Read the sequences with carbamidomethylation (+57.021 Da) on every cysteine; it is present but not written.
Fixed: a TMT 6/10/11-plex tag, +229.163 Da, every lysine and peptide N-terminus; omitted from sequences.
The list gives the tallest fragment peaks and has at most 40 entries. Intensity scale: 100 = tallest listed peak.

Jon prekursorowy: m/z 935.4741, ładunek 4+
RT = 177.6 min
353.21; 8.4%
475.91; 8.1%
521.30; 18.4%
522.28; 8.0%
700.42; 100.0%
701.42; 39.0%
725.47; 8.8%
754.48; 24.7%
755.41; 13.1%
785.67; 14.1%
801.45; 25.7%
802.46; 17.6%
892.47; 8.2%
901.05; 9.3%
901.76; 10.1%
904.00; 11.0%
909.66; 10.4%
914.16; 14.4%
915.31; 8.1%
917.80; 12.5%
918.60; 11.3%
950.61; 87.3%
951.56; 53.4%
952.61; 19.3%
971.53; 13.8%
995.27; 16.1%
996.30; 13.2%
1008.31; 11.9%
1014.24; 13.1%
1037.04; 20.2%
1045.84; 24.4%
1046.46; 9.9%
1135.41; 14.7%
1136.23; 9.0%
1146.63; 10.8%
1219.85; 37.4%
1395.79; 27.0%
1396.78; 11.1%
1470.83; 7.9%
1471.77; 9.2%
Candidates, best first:
- GAMPPAPVPPGTPAPPGPATM(ox)M(ox)PDGTLGLTPPTTER, 60%
Peak assignments:
475.91 → b8 2+
700.42 → y6
701.42 → y6 iso1
754.48 → b6
755.41 → b6 iso1
801.45 → y7
901.05 → b18-H2O 2+
950.61 → b8
951.56 → b8 iso1
971.53 → y9
1135.41 → y22 2+
1470.83 → b14

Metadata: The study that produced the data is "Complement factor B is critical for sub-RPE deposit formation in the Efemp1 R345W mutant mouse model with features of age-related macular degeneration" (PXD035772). Species of origin: Mus musculus. Digested with trypsin. For these measurements the instrument was Orbitrap Fusion Lumos and fragmentation was done by CID. Fragment masses are of low resolution, good to about 0.5 m/z.